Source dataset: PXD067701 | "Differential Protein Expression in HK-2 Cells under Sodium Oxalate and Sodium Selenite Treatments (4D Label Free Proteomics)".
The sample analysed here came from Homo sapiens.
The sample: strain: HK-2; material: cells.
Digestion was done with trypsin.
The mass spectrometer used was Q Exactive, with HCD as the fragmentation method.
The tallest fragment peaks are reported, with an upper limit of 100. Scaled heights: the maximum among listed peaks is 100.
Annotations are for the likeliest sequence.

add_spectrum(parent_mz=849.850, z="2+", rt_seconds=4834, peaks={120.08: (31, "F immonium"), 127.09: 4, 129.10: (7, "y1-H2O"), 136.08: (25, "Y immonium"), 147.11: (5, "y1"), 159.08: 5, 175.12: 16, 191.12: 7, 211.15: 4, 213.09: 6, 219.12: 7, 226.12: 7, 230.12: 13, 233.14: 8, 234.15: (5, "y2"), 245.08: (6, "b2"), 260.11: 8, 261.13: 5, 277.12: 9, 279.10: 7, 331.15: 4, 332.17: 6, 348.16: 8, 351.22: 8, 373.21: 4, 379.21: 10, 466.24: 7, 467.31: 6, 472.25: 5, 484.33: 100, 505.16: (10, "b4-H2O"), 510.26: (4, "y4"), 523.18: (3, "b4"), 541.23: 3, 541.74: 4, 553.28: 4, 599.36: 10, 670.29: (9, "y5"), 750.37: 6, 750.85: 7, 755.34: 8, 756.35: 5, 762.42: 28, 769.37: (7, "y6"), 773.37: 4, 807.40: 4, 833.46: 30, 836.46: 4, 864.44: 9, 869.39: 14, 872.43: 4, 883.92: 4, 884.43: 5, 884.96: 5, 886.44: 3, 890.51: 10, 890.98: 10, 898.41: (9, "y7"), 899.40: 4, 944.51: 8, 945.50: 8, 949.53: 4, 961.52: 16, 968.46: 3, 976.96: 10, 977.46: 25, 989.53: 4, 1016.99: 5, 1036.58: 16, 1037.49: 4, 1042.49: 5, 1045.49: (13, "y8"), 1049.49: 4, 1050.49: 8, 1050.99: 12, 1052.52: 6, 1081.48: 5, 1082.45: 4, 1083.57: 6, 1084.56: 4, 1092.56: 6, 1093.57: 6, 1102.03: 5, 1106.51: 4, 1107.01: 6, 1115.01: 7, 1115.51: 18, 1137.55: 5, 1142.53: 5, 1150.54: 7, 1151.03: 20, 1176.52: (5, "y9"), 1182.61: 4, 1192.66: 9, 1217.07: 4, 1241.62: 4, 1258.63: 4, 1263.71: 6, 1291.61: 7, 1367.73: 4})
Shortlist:
1) EDYDMFEVC[Carbamidomethyl]FESK: strong
Modified residues: carbamidomethylation on C9; Share of listed intensity explained: 16%; Cleavages seen: 9 of 12; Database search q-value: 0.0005; Organism: Homo sapiens; Peptide ends: one end was not made by the enzyme; Residues whose order the peaks leave open: E1-D2, Y3-D4, F10-E11